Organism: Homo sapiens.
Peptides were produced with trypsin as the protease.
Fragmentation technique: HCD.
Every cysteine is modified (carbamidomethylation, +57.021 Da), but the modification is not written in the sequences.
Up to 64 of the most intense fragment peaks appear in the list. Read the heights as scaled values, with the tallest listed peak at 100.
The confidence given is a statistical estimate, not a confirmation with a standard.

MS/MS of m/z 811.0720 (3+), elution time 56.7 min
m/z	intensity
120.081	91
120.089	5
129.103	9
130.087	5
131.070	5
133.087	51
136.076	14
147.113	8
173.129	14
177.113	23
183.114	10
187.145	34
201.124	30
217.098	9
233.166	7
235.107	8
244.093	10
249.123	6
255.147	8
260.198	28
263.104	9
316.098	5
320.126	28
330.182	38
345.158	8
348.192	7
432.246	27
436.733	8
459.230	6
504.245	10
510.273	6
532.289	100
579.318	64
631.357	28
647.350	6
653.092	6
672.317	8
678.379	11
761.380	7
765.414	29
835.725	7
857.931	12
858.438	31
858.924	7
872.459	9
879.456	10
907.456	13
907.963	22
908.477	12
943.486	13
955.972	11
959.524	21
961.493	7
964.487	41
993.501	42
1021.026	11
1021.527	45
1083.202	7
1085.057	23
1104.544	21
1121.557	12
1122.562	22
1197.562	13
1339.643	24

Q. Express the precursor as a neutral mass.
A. It comes to 2430.194 Da, via (m/z − 1.00728) × 3.

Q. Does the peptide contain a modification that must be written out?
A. No, nothing to report.

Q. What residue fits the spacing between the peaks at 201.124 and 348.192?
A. It works out to 147.068, which fits phenylalanine (F) (residue mass 147.068).

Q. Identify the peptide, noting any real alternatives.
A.
#1 VTFLSSATTALSMQNNSVFGDLK (90%)

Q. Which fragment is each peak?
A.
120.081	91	F immonium
120.089	5	unknown
129.103	9	y1-H2O
130.087	5	y1-NH3
131.070	5	unknown
133.087	51	unknown
136.076	14	unknown
147.113	8	y1
173.129	14	a2
177.113	23	unknown
183.114	10	b2-H2O
187.145	34	unknown
201.124	30	b2
217.098	9	unknown
233.166	7	unknown
235.107	8	unknown
244.093	10	unknown
249.123	6	internal TF
255.147	8	unknown
260.198	28	y2
263.104	9	unknown
316.098	5	unknown
320.126	28	internal FGD
330.182	38	b3-H2O
345.158	8	unknown
348.192	7	b3
432.246	27	y4
436.733	8	unknown
459.230	6	unknown
504.245	10	unknown
510.273	6	unknown
532.289	100	unknown
579.318	64	y5
631.357	28	unknown
647.350	6	unknown
653.092	6	unknown
672.317	8	unknown
678.379	11	y6
761.380	7	unknown
765.414	29	y7
835.725	7	unknown
857.931	12	unknown
858.438	31	unknown
858.924	7	unknown
872.459	9	unknown
879.456	10	y8
907.456	13	unknown
907.963	22	unknown
908.477	12	b9
943.486	13	unknown
955.972	11	unknown
959.524	21	unknown
961.493	7	b10-H2O
964.487	41	unknown
993.501	42	y9
1021.026	11	unknown
1021.527	45	unknown
1083.202	7	unknown
1085.057	23	unknown
1104.544	21	y10-NH3
1121.557	12	y10
1122.562	22	unknown
1197.562	13	unknown
1339.643	24	y12

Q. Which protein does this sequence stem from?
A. Bromodomain-containing protein 9 (BRD9, Q9H8M2), residues 380 to 402.

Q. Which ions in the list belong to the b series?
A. b2, b3 and b9.

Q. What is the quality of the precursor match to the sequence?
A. Compared with the calculated m/z (811.0773), the error amounts to -6.5 ppm.